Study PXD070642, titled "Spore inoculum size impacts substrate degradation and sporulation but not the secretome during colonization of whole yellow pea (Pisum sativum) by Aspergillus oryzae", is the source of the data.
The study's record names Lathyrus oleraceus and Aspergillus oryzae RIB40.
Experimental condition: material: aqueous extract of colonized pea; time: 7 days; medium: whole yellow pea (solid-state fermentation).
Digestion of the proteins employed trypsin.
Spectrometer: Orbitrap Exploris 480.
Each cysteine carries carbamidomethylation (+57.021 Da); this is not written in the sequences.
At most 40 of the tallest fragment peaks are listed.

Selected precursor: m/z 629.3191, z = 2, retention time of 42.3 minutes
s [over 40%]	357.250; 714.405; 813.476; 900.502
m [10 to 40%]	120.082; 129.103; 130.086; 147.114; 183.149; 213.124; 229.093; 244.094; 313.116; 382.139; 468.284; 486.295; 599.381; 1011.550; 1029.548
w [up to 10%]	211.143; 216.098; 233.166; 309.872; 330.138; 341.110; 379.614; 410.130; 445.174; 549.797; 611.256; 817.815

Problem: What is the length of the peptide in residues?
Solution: Residues: 12.

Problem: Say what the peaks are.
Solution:
* 147.114 = y1 +K
* 357.250 = y3 +PI
* 486.295 = y4 +E
* 599.381 = y5 +L
* 714.405 = y6 +D
* 813.476 = y7 +V
* 900.502 = y8 +S
* 1029.548 = y9 +E
* 229.093 = b3 +GGN
* 445.174 = b5 +ES
* 129.103 = y1-H2O
* 130.086 = y1-NH3
* 468.284 = y4-H2O
* 1011.550 = y9-H2O
* 341.110 = b4-NH3
* 183.149 = internal PI-CO
* 211.143 = internal PI
* 216.098 = internal NE-CO
* 244.094 = internal NE

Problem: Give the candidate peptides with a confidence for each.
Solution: GGNESVDLEPIK, probability 0.99

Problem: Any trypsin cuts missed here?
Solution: None present.

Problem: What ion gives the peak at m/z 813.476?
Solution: m/z 813.476 is due to y7, that is, the last 7 residues (VDLEPIK), charge 1+.